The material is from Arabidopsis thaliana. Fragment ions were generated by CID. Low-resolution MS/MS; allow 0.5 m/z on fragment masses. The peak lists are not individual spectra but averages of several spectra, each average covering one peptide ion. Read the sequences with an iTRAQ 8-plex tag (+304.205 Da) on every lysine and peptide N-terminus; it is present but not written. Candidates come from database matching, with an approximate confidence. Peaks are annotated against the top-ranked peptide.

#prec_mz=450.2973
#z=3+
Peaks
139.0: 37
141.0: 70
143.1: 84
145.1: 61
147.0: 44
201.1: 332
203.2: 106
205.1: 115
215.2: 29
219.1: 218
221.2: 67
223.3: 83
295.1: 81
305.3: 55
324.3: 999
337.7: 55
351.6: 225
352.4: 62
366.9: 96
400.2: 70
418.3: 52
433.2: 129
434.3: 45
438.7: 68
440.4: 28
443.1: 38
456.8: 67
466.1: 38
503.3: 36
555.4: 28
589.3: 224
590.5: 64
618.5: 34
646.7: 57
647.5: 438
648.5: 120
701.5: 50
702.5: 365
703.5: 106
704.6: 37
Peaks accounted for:
y3+ +PVK	647.5
y3++	324.3
b1+ +I	418.3
b3+ +NG	589.3
b4+ +L	702.5
b4++	351.6
b3+ isotope	590.5
y3+ isotope	648.5
b4+ isotope	703.5
Call: INGLPVK
Estimated probability: 90%
Also possible: none close
Modifications: only the fixed ones
Backbone bonds with an ion: 3 of 6
Organism: Arabidopsis thaliana
Residues whose order the peaks leave open: N2-G3, P5-K7